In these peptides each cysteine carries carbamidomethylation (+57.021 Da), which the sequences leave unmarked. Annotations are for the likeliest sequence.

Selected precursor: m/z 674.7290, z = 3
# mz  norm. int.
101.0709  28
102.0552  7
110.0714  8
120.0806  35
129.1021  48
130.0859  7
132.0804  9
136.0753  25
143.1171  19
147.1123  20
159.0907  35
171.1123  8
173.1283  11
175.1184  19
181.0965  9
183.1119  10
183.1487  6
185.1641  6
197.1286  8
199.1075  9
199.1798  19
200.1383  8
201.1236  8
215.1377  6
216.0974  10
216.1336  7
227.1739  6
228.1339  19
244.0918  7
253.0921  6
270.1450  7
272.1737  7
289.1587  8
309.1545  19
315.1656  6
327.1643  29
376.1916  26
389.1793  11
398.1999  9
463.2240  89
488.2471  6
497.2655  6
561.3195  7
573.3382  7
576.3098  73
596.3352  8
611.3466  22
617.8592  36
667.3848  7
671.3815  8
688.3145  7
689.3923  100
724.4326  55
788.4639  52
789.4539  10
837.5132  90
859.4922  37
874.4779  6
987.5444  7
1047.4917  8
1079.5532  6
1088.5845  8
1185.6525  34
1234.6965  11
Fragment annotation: 175.12 [y1], 289.16 [y3], 376.19 [y4], 463.22 [y5], 576.31 [y6], 689.39 [y7], 788.46 [y8], 859.49 [y9], 987.54 [y10], 1088.58 [y11], 1185.65 [y12], 611.35 [b6], 724.43 [b7], 837.51 [b8], 1234.70 [b12], 617.86 [b12++], 667.38 [b13++], 671.38 [y7-H2O], 573.34 [b11-H2O++], 143.12 [internal AV-CO], 171.11 [internal AV], 173.13 [internal VT-CO], 181.10 [internal PT-H2O], 183.11 [internal VT-H2O], 199.11 [internal PT], 199.18 [internal IL-CO], 200.14 [internal NI-CO], 201.12 [internal VT], 216.10 [internal TN], 227.17 [internal IL], 228.13 [internal NI], 309.15 [internal PTQ-H2O], 315.17 [internal VTN], 327.16 [internal PTQ], 398.20 [internal PTQA], 497.27 [internal PTQAV], 596.34 [internal PAVTNI], 101.07 [immonium Q]
Proposed peptide: KPAVTNILPTQAVILSSGGR
Confidence: 0.99
Other candidates: none found
PTMs: none
Molecular formula: C89H156N26O27
Theoretical neutral mass: 2021.1633 Da
Error: +0.9 ppm
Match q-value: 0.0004
Source protein: von Willebrand factor A domain-containing protein DDB_G0286969 (DDB_G0286969, C7G046)
Precursor neutral mass: 2021.165 Da
Order not fixed by the main ion series: K1-N6

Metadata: The study covers Dictyostelium discoideum and Salmonella enterica subsp. enterica serovar Typhimurium str. 14028S. Recorded for this sample: fraction: gel slice 3. The digesting enzyme was trypsin. The peptide ions were fragmented by HCD; the mass spectrometer was Q Exactive.